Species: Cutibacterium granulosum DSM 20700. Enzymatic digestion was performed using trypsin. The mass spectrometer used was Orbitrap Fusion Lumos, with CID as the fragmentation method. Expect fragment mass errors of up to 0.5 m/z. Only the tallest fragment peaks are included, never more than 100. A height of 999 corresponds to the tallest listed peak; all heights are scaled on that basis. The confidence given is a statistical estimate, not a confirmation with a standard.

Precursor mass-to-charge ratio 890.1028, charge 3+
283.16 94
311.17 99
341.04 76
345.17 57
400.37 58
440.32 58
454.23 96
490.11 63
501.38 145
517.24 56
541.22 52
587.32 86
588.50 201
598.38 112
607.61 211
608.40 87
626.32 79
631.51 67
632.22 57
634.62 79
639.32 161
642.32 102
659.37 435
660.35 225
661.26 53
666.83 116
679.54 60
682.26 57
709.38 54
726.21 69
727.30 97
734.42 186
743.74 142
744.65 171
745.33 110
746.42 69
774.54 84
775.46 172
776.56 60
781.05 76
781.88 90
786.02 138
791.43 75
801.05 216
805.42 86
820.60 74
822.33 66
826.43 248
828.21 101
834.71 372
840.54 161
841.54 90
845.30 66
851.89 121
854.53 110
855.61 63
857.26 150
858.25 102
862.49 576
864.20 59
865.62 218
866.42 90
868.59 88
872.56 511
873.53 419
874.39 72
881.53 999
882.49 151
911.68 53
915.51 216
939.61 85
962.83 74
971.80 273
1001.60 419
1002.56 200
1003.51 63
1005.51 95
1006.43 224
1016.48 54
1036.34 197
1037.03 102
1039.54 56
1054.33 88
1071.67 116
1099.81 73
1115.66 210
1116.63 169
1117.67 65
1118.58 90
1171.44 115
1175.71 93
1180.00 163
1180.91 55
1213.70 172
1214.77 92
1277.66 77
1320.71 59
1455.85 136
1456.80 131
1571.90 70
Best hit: FYESAEIVELHHPN(deam)KVDAPSGTAR (probable, 95%)
Theoretical neutral mass: 2667.2929 Da; Share of listed intensity explained: 42%; From protein: 4-hydroxy-tetrahydrodipicolinate reductase (dapB, U1EUW9); Species: Cutibacterium granulosum; Observed mass: 2667.287 Da; Stretches of unproven order: F1-Y2, P19-R24
Marked peaks: a2 at 283.16; b2 at 311.17; b3 at 440.32; y10 2+ at 501.38; y6 at 588.50; b5 or y12-H2O 2+ at 598.38; y12 2+ at 607.61; y7 at 659.37; y7 M+1 at 660.35; b6-H2O at 709.38; b6 at 727.30; y14 2+ at 744.65; y8 at 774.54; y15 2+ at 801.05; b7-H2O at 822.33; b14 2+ at 834.71; b7 at 840.54; b7 M+1 at 841.54; y16 2+ at 865.62; y9 at 873.53; y9 M+1 at 874.39; y18 2+ at 971.80; y10 at 1001.60; y10 M+1 at 1002.56; b17 2+ at 1005.51; y19 2+ at 1036.34; y20 2+ at 1071.67; y11 at 1116.63; y11 M+1 at 1117.67; y22 2+ at 1180.00; y12 at 1213.70; y12 M+1 at 1214.77; b12 at 1455.85; b12 M+1 at 1456.80